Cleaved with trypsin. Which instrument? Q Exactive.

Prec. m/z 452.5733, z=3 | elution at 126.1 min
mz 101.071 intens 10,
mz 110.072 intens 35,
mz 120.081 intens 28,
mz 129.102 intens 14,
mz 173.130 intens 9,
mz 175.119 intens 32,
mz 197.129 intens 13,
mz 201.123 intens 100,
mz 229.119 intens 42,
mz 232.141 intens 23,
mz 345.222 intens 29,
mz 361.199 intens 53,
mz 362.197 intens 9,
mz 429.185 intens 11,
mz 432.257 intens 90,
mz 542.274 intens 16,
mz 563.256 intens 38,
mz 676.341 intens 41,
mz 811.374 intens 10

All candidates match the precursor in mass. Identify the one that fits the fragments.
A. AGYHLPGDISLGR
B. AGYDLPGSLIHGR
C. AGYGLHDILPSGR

Candidate A.

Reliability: secure
Peak labels:
y1: 175.119
y2: 232.141
y3: 345.222
y4: 432.257
b4: 429.185
b5: 542.274
b8: 811.374
a2: 101.071
int(IS-CO): 173.130
int(IS): 201.123
int(DI): 229.119
H immonium: 110.072